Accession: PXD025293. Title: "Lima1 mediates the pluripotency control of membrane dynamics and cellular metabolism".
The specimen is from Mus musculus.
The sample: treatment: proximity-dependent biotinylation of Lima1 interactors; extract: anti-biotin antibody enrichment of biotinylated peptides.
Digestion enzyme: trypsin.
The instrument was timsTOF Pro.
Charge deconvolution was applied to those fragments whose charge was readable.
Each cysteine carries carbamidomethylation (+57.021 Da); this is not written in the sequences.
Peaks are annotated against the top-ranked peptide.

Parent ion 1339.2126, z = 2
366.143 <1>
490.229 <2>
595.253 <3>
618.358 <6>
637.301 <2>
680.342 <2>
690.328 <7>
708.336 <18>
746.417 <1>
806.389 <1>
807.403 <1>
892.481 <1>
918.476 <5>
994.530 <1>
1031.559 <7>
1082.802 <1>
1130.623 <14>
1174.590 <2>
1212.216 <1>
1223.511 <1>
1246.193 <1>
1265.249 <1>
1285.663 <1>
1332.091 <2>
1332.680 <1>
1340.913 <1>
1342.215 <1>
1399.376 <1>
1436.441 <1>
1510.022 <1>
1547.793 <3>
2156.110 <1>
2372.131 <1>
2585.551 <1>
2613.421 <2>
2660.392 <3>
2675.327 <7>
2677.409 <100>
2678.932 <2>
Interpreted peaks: 490.229 b4, 618.358 y5, 637.301 b5, 680.342 a6, 690.328 b6-H2O, 708.336 b6, 746.417 y6, 918.476 b8, 1031.559 b9, 1130.623 b10, 1174.590 y9, 1547.793 y12, 2677.409 p
Suggested sequence: IM(+15.99)TQFAPILVPYIWQNQPFNLK
Certainty: 0.90
Other possibilities: none in contention
Molecular formula: C129H193N29O31S
Theoretical neutral mass: 2676.4138 Da
Mass error: -1.2 ppm
Matched intensity: 80%
Backbone bonds with an ion: 9 of 21
Protein match: Protein ecdysoneless homolog (Ecd, Q9CS74)
Location: 42-63
Species: Mus musculus
Measured neutral mass: 2676.411 Da